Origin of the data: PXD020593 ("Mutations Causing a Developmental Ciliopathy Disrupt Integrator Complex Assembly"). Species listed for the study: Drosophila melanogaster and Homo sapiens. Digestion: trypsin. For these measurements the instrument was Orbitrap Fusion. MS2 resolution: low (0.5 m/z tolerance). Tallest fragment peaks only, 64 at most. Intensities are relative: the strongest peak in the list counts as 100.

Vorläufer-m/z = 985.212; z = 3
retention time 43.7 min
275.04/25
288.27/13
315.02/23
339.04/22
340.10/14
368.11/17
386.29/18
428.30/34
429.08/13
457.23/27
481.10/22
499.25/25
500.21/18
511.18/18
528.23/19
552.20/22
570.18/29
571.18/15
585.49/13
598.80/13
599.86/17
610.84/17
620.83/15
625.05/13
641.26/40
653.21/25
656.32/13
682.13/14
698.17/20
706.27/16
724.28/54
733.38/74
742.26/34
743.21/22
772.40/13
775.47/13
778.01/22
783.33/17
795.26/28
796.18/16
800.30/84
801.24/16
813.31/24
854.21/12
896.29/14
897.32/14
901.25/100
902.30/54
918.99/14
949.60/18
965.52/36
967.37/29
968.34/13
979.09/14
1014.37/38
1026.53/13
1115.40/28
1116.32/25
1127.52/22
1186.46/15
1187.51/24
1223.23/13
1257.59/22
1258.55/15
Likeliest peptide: IATAAAAATATAIAAATAAAAAATLTPVESIAGK - good, 90%
PTMs: none
Elemental formula: C128H221N35O44
Calculated mass: 2952.6132 Da
Bonds covered: 12 of 33
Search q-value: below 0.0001
Protein match: LD12755p (l(3)L1231, Q9VFH4)
Position in protein: 27-60
Organism: Drosophila melanogaster
Neutral mass: 2952.614 Da
Peak assignments:
901.25  y9
800.30  y8
733.38  b18-H2O²⁺
724.28  b9-H2O
902.30  y9 isotope
641.26  b8
1014.37  y10
742.26  b9 or b18²⁺
428.30  b5
967.37  b12-H2O
570.18  b7
795.26  b10-H2O
1115.40  y11
275.04  y3
499.25  b6
1116.32  y11 isotope
813.31  b10 or b20²⁺
778.01  b19²⁺
339.04  b4-H2O
481.10  b6-H2O
552.20  b7-H2O
1257.59  y13
783.33  y8-NH3
796.18  b10-H2O isotope
801.24  y8 isotope
1186.46  y12
1258.55  y13 isotope
979.09  precursor-H2O³⁺
968.34  b12-H2O isotope